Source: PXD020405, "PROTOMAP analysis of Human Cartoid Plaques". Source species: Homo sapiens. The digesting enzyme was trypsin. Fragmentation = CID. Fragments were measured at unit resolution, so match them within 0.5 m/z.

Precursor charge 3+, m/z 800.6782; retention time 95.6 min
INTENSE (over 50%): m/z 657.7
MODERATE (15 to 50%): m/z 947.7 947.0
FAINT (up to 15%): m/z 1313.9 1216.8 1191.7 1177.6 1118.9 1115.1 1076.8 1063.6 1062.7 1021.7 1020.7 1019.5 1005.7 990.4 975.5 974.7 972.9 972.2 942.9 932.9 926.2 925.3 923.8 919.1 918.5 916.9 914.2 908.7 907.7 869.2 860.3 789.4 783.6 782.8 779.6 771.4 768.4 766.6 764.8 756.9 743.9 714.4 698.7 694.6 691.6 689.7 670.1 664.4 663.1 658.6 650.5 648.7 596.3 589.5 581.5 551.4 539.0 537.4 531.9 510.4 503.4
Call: ATFGC(+71.04)HDGYSLDGPEEIEC(+57.02)TK
Confidence in the match: 0.35
Fragment ions: 1177.6 -> y10 | 551.4 -> b5 | 860.3 -> b8